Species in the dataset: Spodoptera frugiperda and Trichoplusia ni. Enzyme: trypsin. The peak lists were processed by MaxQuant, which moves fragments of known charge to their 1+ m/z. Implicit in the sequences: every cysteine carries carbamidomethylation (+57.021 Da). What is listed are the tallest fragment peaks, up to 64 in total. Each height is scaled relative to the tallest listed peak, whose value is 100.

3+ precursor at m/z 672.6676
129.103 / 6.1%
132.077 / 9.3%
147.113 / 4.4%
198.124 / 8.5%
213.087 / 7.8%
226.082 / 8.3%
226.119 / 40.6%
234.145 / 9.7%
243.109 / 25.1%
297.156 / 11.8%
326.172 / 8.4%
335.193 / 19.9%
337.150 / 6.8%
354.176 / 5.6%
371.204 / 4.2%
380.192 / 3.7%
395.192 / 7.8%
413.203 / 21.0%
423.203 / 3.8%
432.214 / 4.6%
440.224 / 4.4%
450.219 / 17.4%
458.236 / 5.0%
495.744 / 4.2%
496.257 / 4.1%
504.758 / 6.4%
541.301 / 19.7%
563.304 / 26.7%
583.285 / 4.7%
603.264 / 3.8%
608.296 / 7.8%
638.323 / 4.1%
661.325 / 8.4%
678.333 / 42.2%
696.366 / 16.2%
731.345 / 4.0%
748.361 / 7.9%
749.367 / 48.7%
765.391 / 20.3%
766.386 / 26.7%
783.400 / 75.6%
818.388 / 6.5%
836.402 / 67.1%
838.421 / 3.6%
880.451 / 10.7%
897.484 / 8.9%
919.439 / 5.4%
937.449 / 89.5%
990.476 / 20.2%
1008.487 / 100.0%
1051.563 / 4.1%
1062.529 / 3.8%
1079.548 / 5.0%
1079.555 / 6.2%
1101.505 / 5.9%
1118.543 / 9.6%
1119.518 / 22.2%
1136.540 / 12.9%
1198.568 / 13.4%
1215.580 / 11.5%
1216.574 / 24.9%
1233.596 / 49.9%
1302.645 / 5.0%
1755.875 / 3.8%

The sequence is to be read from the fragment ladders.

Precursor m/z 672.6676, charge 3+, neutral mass 2014.981 Da.

y series from the C-terminal end, starting value H2O + H+ (19.018):
y1 147.113: +128.095 = K
y2 234.145: +87.032 = S
y3 335.193: +101.048 = T
y4 450.219: +115.026 = D
y5 563.304: +113.085 = L/I
y6 678.333: +115.029 = D
y7 749.367: +71.034 = A
y8 836.402: +87.035 = S
y9 937.449: +101.047 = T
y10 1008.487: +71.038 = A
y11 1136.540: +128.053 = Q
y12 1233.596: +97.056 = P
What remains between the final y ion and the whole peptide (MH+)? 782.39 = a gap (residues unknown)

Stepping through the b ions from the N-terminus, beginning from a proton (1.007):
b2 243.109: +242.102 = tentatively N + Q, order unknown
b3 371.204: +128.095 = K
b5 583.285: +212.081 = tentatively D + P, order unknown
b6 696.366: +113.081 = L/I
b7 783.400: +87.034 = S
b8 880.451: +97.051 = P
b10 1079.548: +199.097 = tentatively A + Q, order unknown

Putting the steps together: [242.102]K[212.081]LSPQATSADLDTSK. This is not a full sequence. L = Leu or Ile.

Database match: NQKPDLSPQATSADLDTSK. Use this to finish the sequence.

242.102 Da is NQ, whose residues add up to 242.102.
212.081 Da is PD, whose residues add up to 212.080.
Peptide mass: 2014.981 Da (calculated).

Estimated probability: 0.99
Fragment matches:
147.113  y1
234.145  y2
335.193  y3
450.219  y4
563.304  y5
678.333  y6
749.367  y7
836.402  y8
937.449  y9
1008.487  y10
1136.540  y11
1233.596  y12
243.109  b2
371.204  b3
583.285  b5
696.366  b6
783.400  b7
880.451  b8
504.758  b9²⁺
1079.548  b10
129.103  y1-H2O
432.214  y4-H2O
818.388  y8-H2O
919.439  y9-H2O
990.476  y10-H2O
1118.543  y11-H2O
1119.518  y11-NH3
1215.580  y12-H2O
1216.574  y12-NH3
608.296  y12-H2O²⁺
1755.875  y17-H2O
226.082  b2-NH3
354.176  b3-NH3
226.119  b4-NH3²⁺
765.391  b7-H2O
1062.529  b10-NH3
661.325  b13-NH3²⁺
213.087  int(PD)
297.156  int(PQA)
326.172  int(PDL)
413.203  int(PDLS)